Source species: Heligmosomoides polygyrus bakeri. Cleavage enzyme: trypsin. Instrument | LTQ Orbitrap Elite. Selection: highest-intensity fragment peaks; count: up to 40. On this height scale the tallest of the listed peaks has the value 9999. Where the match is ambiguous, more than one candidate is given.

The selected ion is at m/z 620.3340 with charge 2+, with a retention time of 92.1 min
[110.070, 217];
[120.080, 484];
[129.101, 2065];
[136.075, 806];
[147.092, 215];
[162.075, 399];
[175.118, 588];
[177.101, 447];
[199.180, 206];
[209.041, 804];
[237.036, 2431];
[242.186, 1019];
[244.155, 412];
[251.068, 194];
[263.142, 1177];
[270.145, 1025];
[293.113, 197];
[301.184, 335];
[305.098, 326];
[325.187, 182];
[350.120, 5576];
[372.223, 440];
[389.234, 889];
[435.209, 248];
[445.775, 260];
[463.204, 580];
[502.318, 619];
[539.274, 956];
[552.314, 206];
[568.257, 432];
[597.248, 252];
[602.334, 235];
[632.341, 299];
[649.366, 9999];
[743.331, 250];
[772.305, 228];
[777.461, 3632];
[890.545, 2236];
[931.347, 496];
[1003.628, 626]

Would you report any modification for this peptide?
Yes. To report: methylthio (MMTS) blocking on C2.

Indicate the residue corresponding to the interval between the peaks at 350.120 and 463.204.
It works out to 113.084, which fits leucine or isoleucine (L/I) (residue mass 113.084).

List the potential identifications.
SC(mmts)LLKPYLTR (confidence 99%)

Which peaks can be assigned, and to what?
136.08: Y immonium; 175.12: y1; 209.04: a2; 237.04: b2; 242.19: LK internal; 325.19: y5++; 350.12: b3; 372.22: y3-NH3; 389.23: y6++; 435.21: a4; 445.78: y7++; 463.20: b4; 502.32: y8++; 552.31: y4; 632.34: y5-NH3; 649.37: y5; 777.46: y6; 890.55: y7; 1003.63: y8